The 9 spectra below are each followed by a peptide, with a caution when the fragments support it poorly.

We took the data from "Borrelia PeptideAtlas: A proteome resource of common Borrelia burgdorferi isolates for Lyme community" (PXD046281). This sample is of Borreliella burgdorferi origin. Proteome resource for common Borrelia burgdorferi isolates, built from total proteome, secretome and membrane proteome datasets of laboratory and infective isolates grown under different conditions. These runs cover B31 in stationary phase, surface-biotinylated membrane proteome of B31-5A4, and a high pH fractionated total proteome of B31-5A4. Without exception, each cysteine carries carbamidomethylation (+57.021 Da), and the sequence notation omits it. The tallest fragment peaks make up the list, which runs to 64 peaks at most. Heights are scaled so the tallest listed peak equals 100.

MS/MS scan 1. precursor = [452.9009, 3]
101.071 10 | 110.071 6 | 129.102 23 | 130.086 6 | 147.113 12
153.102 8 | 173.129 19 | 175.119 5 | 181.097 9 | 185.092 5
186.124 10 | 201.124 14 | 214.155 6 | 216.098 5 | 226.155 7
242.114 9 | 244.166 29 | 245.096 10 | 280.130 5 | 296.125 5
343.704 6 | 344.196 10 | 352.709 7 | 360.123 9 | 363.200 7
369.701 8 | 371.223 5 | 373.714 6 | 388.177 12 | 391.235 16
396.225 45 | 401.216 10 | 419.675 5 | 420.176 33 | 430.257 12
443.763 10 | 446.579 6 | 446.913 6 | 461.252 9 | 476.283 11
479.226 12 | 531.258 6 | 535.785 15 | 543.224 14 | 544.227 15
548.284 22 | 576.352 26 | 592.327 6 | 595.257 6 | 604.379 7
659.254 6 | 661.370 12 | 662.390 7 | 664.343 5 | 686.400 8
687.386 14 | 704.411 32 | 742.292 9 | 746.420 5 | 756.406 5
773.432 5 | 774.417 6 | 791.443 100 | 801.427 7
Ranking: no reliable match
Observed mass: 1355.681 Da

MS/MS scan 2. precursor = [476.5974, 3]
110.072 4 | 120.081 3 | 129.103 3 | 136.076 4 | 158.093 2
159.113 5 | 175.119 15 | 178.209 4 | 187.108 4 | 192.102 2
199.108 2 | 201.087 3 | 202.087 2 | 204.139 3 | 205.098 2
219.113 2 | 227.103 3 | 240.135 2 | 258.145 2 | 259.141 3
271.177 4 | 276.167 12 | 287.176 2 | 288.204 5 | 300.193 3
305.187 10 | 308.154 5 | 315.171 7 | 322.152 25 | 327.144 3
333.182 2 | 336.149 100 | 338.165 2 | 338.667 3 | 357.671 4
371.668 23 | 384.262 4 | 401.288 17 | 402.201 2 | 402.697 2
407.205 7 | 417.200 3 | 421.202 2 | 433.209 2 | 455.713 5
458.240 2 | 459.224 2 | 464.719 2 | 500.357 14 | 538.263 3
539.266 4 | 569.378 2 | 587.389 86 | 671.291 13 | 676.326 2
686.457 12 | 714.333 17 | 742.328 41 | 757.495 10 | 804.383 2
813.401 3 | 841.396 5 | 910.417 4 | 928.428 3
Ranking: no peptide assigned
Observed mass: 1426.770 Da

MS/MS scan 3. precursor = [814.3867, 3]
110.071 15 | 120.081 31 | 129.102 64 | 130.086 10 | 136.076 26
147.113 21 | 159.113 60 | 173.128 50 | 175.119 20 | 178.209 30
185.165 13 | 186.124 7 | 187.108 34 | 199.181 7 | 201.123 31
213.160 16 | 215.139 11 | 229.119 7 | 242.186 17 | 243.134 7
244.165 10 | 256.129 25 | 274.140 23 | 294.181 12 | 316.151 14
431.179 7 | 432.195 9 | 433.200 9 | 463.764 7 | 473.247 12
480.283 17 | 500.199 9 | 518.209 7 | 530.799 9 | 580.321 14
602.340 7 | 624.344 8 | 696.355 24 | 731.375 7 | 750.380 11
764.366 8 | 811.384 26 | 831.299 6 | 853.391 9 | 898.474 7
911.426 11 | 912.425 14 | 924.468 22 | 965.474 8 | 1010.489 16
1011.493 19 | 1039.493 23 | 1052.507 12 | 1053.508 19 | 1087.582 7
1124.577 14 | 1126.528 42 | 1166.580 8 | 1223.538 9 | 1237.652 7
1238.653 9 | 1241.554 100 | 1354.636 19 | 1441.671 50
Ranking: unidentified
Observed mass: 2440.138 Da

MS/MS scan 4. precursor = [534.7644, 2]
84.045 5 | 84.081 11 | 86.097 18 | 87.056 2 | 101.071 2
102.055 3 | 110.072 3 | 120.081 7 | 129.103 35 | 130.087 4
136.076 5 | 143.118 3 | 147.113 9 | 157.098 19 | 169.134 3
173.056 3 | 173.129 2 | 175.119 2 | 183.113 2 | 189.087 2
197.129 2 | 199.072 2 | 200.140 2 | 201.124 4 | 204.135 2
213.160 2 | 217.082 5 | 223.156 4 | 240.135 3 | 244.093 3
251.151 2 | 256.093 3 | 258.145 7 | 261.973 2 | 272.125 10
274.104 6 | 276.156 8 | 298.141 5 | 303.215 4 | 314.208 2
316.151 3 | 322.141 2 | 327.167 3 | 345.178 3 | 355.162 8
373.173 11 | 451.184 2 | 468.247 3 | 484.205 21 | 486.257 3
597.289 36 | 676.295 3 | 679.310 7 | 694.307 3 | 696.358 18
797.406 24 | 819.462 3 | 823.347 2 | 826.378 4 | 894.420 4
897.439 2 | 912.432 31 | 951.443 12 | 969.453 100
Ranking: {"VGDISLGLS(ph)K": 0.85, "VGDIS(ph)LGLSK": 0.10}
Too few site-determining ions to place the modification firmly.
Matched intensity: 72%; Observed mass: 1067.514 Da; Order taken from the database: I4-S5, G7-S9
Fragment ions for the leading candidate: 84.081 [immonium K-NH3], 86.097 [immonium L/I], 129.103 [a2], 130.087 [y1-NH3], 147.113 [y1], 157.098 [b2], 173.056 [int(GD)], 173.129 [int(IS-CO)], 183.113 [int(IS-H2O)], 201.124 [int(IS)], 240.135 [int(SLG-H2O)], 258.145 [int(SLG)], 272.125 [b3], 298.141 [int(DIS-H2O)], 314.208 [int(ISL)], 316.151 [int(DIS)], 373.173 [int(GDIS)], 451.184 [int(LGLS(ph))], 484.205 [y4], 597.289 [y5], 797.406 [y7], 894.420 [y8-H2O], 912.432 [y8], 951.443 [y9-H2O], 969.453 [y9]

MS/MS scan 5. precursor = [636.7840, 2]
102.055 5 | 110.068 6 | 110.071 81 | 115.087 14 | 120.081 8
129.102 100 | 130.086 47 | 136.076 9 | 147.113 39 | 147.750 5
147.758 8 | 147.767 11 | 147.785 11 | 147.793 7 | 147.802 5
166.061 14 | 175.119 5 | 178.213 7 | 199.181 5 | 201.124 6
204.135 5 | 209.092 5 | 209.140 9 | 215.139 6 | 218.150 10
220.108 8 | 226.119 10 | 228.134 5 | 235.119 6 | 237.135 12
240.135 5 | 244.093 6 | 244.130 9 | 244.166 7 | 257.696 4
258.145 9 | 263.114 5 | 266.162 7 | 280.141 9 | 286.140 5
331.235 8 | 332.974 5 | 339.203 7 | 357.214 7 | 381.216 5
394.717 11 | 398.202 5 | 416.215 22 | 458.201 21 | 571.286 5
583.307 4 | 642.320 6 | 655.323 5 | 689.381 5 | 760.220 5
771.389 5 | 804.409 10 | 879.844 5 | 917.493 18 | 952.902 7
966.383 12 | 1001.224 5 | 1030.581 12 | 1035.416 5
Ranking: none found
Observed mass: 1271.553 Da

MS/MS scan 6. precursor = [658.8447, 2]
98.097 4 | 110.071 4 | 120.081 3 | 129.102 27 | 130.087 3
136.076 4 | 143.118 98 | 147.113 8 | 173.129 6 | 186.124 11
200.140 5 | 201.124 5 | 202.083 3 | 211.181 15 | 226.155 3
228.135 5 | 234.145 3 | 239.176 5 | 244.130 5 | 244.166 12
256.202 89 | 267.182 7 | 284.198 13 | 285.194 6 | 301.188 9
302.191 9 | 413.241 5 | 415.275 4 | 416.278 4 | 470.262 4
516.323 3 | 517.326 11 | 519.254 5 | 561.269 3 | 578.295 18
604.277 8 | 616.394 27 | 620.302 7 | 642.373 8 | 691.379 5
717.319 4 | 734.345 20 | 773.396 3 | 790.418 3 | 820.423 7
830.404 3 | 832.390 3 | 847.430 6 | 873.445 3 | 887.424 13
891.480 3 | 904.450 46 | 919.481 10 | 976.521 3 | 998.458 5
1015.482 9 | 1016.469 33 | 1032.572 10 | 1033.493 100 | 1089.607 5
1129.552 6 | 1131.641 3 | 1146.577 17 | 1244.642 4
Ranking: unassigned
Observed mass: 1315.675 Da

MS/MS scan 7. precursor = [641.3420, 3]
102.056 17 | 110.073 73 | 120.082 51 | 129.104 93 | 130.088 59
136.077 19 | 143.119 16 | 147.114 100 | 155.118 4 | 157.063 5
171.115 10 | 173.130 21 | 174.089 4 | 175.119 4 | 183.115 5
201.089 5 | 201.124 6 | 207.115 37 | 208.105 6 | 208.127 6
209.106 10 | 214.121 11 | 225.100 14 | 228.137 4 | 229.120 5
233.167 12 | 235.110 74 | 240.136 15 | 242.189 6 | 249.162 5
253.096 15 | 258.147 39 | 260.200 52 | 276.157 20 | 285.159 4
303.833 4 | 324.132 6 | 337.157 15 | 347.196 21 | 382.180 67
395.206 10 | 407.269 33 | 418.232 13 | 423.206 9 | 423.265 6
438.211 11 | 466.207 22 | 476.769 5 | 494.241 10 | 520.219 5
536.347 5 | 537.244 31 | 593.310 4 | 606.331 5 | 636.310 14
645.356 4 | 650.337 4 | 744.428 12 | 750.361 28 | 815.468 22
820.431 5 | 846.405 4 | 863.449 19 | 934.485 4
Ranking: no peptide assigned
Observed mass: 1921.004 Da

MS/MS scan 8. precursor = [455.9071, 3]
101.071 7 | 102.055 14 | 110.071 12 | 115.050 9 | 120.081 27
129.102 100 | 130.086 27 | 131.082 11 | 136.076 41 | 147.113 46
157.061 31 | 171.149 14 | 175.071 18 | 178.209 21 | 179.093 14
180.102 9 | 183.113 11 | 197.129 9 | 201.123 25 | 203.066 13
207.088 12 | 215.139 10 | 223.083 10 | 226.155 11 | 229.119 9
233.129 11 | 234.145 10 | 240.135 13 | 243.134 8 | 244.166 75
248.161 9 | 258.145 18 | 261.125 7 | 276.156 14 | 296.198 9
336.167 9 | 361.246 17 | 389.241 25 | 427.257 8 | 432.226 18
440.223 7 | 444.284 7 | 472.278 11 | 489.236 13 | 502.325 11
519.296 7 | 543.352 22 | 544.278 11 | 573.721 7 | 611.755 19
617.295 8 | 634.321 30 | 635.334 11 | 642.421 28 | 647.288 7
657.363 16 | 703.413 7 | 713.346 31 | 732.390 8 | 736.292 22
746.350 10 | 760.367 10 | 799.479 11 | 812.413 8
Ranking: {"(ac)-AN(deam)NILS(ph)KILEK": 0.45, "(ac)-ANN(deam)ILS(ph)KILEK": 0.30, "(ac)-ANNILS(ph)KILEK isolated at M+1": 0.25}
Observed mass: 1364.699 Da
Fragment ions for the leading candidate: 102.055 [immonium E], 129.102 [y1-H2O], 130.086 [y1-NH3], 147.113 [y1], 258.145 [y2-H2O], 276.156 [y2], 389.241 [y3], 489.236 [b8++], 502.325 [y4], 736.292 [b6]

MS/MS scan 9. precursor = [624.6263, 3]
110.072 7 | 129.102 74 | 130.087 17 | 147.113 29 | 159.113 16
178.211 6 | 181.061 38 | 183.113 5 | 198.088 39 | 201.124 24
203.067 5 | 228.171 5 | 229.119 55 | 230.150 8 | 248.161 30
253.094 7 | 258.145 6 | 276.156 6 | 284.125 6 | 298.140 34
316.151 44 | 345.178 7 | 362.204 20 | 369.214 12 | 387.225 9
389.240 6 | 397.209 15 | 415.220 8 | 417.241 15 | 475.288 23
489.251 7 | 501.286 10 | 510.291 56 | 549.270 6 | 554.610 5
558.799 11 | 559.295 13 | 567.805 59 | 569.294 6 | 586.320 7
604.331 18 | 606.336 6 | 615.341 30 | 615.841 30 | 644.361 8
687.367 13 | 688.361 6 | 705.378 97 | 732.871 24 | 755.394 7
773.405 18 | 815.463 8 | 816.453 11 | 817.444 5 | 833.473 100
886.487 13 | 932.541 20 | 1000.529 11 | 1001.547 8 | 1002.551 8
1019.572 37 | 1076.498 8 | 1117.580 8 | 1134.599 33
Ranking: unidentified
Observed mass: 1870.857 Da